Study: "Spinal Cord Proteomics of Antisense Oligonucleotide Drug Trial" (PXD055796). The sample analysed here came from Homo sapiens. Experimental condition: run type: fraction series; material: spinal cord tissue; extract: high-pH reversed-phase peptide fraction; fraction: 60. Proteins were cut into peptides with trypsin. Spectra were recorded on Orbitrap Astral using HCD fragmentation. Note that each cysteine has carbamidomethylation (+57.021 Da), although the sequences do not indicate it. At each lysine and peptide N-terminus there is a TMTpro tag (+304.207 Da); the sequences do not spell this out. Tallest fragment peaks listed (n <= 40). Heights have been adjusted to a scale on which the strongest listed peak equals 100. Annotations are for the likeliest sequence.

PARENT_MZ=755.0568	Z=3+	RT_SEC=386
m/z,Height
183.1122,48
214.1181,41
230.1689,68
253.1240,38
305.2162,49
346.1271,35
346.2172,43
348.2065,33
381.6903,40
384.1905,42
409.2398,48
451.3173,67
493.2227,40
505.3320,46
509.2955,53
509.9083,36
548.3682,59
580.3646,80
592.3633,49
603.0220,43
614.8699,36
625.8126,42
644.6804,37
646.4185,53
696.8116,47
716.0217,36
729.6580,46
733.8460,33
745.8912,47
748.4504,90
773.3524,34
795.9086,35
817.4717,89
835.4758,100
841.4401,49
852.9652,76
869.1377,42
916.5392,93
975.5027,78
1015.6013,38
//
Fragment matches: {"451.3173": "y1", "580.3646": "y2", "841.4401": "y4", "505.3320": "b2", "592.3633": "b3", "748.4504": "b5", "835.4758": "b6", "817.4717": "b6-18", "346.1271": "internal SEE", "305.2162": "tag ion"}
First choice: LSSVGSISEEETCEK (confident, 99%)
Modified residues: only the fixed ones
Theoretical neutral mass: 2262.1546 Da
Matched intensity: 32%
Backbone bonds with an ion: 7 of 14
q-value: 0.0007
Observed mass: 2262.149 Da
Residues the ladder does not order: L1-S2, V4-G5, I7-E11, T12-C13